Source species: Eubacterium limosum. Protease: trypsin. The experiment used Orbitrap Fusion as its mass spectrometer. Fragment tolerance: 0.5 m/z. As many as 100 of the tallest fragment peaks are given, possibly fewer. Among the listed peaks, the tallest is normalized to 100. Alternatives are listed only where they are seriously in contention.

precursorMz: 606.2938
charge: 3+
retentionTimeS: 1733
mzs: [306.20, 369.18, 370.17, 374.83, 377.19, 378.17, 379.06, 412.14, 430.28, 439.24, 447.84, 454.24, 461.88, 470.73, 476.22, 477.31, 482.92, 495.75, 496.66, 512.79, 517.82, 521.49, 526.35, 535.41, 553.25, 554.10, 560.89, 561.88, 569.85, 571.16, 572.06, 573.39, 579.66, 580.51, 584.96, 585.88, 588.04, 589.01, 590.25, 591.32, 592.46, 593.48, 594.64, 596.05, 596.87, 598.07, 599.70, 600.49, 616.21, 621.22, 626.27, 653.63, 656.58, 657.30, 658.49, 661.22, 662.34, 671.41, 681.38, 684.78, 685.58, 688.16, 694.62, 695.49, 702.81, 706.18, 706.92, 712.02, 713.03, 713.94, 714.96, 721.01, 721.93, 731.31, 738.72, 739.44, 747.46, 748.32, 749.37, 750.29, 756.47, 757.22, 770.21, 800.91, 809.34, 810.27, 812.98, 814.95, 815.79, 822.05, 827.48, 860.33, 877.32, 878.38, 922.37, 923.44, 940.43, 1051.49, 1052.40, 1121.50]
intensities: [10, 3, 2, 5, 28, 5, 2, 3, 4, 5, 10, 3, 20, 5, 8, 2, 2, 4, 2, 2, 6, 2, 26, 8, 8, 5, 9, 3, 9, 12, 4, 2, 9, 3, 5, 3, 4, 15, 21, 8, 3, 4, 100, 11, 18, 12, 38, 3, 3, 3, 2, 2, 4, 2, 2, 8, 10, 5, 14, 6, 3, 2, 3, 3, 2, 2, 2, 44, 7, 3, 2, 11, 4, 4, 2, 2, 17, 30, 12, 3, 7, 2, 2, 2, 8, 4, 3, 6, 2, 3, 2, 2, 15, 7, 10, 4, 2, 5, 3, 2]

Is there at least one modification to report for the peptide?
No modifications to list.

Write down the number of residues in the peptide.
Its length is 16 residues.

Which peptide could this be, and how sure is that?
1. EGDKWPNIESANVAMR, 99%

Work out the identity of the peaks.
712.02 [b(13)-H2O++], 748.32 [y(7)], 377.19 [y(3)], 526.35 [b(9)-H2O++], 590.25 [y(5)], 461.88 [b(8)-H2O++], 747.46 [b(14)-H2O++], 877.32 [y(8)], 749.37 [y(7) 13C], 721.01 [b(13)++], 662.34 [b(12)-H2O++], 922.37 [b(8)-H2O], 306.20 [y(2)], 569.85 [b(10)-H2O++], 591.32 [y(5) 13C], 476.22 [y(4)], 535.41 [b(9)++], 661.22 [y(6)], 809.34 [b(7)-H2O], 878.38 [y(8) 13C], 439.24 [y(8)++], 470.73 [b(8)++], 378.17 [y(3) 13C], 923.44 [b(8)-H2O 13C], 495.75 [y(9)++], 731.31 [y(7)-NH3], 412.14 [b(4)-H2O], 616.21 [b(5)], 940.43 [b(8)], 477.31 [y(4) 13C]